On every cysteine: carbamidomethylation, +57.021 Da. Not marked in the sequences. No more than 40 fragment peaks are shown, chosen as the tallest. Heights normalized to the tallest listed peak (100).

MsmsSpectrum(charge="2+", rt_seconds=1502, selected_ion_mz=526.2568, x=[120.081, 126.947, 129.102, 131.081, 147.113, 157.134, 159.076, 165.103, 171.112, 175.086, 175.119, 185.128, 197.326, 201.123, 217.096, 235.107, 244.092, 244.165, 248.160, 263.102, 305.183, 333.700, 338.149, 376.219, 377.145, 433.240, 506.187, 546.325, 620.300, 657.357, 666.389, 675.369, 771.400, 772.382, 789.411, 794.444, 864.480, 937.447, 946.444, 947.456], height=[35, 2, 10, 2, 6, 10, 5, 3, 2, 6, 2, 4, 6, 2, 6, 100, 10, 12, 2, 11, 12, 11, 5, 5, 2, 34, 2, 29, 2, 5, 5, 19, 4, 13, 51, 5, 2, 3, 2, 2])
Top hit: DFNELGAGTK
Confidence: high, 99%
Elemental formula: C45H70N12O17
Calculated monoisotopic mass: 1050.4982 Da
Precursor mass error: +0.8 ppm
Share of listed intensity explained: 80%
Backbone bonds with an ion: 8 of 9
Order not shown by the fragments: D1-F2
Marked peaks: 120.081 [imm. F] | 129.102 [y1-H2O] | 131.081 [internal GT-CO] | 147.113 [y1] | 159.076 [internal GT] | 171.112 [internal LG] | 235.107 [a2] | 244.092 [internal NE] | 248.160 [y2] | 263.102 [b2] | 305.183 [y3] | 376.219 [y4] | 377.145 [b3] | 433.240 [y5] | 506.187 [b4] | 546.325 [y6] | 657.357 [y7-H2O] | 675.369 [y7] | 771.400 [y8-H2O] | 772.382 [y8-NH3] | 789.411 [y8]

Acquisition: Protease for the digest: trypsin. The fragmentation method was HCD.